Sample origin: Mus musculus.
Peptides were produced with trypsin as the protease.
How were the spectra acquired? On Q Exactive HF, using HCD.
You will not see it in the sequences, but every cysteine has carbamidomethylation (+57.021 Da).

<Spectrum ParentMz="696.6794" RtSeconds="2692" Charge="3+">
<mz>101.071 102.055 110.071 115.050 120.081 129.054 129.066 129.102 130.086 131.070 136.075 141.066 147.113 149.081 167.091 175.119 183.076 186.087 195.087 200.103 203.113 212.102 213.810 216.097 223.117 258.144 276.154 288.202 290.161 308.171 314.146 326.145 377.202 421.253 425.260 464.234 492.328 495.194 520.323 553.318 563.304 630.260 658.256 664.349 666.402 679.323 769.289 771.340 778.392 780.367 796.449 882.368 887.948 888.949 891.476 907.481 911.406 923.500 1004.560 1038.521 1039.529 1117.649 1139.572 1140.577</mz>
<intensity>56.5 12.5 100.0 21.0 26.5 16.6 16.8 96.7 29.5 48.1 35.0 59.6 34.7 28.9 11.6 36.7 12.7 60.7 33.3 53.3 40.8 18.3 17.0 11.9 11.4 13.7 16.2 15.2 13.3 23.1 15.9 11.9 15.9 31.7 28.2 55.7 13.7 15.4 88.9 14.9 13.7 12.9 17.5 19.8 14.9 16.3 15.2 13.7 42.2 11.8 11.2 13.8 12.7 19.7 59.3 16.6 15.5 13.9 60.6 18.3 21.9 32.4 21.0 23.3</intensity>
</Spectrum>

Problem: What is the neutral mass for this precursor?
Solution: The value is 2087.016 Da, the product of (m/z − 1.00728) and 3.

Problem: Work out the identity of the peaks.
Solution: y1 +K = 147.113; y2 +E = 276.154; y3 +T = 377.202; y4 +S = 464.234; y5 +V = 563.304; y6 +T = 664.349; y7 +N = 778.392; y8 +L = 891.476; y9 +I = 1004.560; y10 +I = 1117.649; y15^2+ = 887.948; b2 +GG = 115.050; b3 +A = 186.087; b4 +Q = 314.146; y1-18 = 129.102; y1-17 = 130.086; y2-18 = 258.144; internal DQNH = 495.194; Imm-Q = 101.071; Imm-E = 102.055; Imm-H = 110.071; Imm-Y = 136.075

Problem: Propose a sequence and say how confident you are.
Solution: GGAQYDQNHIILNTVSTEK
How sure: very high
Close rivals: none
Probably mixed in: HGLLVPNNTTDQELQHIR (3+), giving y1 = 175.119; b2 = 195.087; y2 = 288.202; b3 = 308.171; b4 = 421.253; y3 = 425.260; b5 = 520.323; y4 = 553.318; y5 = 666.402; y7 = 923.500; y9 = 1139.572